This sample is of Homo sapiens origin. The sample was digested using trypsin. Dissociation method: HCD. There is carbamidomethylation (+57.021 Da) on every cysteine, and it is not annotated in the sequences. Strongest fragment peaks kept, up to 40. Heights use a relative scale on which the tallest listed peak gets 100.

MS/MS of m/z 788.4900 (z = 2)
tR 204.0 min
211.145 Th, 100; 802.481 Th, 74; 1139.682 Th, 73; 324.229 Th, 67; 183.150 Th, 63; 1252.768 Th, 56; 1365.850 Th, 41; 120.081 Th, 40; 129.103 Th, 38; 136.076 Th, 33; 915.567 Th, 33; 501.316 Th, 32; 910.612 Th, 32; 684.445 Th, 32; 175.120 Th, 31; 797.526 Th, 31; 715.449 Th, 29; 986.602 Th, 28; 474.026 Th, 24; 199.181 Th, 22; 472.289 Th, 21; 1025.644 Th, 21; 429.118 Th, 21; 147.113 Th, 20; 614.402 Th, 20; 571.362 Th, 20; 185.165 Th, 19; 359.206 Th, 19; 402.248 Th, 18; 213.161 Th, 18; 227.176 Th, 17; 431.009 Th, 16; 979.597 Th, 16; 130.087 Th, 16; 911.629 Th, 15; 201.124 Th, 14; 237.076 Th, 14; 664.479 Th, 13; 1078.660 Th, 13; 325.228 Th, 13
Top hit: PLLINDLLLVLSPR
How sure: probable, 90%
PTMs: none
Calculated monoisotopic mass: 1574.9760 Da
Bonds covered: 11 of 13
Source protein: Clathrin heavy chain 2 (CLTCL1, P53675)
Location: 1416-1429
Species: Homo sapiens
Residues the ladder does not order: P1-L2, S12-P13
Explained peaks: 175.120 is y1; 183.150 is a2; 185.165 is int(LV-CO); 199.181 is int(LL-CO); 201.124 is int(LS); 211.145 is b2; 213.161 is int(LV); 227.176 is int(LL); 324.229 is b3; 359.206 is y3; 472.289 is y4; 571.362 is y5; 684.445 is y6; 797.526 is y7; 910.612 is y8; 1025.644 is y9; 1139.682 is y10; 1252.768 is y11; 1365.850 is y12